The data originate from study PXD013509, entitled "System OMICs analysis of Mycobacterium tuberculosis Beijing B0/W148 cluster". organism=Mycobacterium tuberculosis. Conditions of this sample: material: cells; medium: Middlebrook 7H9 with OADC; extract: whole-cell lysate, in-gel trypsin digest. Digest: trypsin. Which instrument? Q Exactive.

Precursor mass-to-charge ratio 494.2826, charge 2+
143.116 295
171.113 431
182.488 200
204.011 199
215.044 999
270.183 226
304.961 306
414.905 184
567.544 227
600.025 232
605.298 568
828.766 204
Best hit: AVVIATGGSGR - 0.90
Modifications: none; Elemental formula: C41H74N14O14; Theoretical neutral mass: 986.5509 Da; Share of listed intensity explained: 37%; Bonds covered: 3 of 10; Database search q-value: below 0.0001; Precursor neutral mass: 986.551 Da
Interpreted peaks:
143.116: a2+
171.113: b2+
270.183: b3+
605.298: y7+